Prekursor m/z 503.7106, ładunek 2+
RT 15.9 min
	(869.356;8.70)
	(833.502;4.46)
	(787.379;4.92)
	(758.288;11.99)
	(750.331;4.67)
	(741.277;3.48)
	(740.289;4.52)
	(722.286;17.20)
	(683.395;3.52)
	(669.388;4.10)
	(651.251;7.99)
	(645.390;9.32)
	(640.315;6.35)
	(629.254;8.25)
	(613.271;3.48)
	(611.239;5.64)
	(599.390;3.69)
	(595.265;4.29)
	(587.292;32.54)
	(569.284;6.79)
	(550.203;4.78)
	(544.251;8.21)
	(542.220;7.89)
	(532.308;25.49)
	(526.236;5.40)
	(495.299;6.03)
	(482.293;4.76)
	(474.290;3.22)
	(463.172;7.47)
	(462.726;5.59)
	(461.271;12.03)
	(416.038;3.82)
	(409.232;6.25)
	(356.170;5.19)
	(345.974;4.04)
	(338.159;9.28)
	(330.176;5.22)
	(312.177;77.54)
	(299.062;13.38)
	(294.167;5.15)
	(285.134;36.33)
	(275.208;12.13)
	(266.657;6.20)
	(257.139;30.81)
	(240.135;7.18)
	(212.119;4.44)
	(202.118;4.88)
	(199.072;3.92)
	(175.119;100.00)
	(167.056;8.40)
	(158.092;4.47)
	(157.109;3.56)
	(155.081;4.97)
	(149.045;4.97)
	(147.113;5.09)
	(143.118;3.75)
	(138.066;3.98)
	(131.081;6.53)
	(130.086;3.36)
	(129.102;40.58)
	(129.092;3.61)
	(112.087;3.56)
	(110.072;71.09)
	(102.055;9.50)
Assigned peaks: {"175.119": "y1 +R", "312.177": "y2 +H", "463.172": "y3 +C(triox)", "550.203": "y4 +S", "651.251": "y5 +T", "722.286": "y6 +A", "869.356": "y7 +F", "285.134": "b2 +HF", "356.170": "b3 +A", "544.251": "b5 +TS", "157.109": "y1-H2O", "158.092": "y1-NH3", "294.167": "y2-H2O", "338.159": "b3-H2O", "526.236": "b5-H2O", "257.139": "a2", "110.072": "Imm-H", "112.087": "Imm-R-NH3"}
Possible peptides: {"HFATSC(triox)HR": "90%"}
Monoisotopic mass: 1005.4087 Da | Mass error: -2.0 ppm | Backbone bonds with an ion: 7 of 7 | Protein's organism: Mus musculus | Observed mass: 1005.407 Da

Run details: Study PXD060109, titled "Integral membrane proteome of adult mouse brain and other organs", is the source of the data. Biological source: Mus musculus. Conditions of this sample: genotype: wild type; material: bladder; extract: integral membrane fraction (carbonate-extracted); time: adult. Digest: trypsin.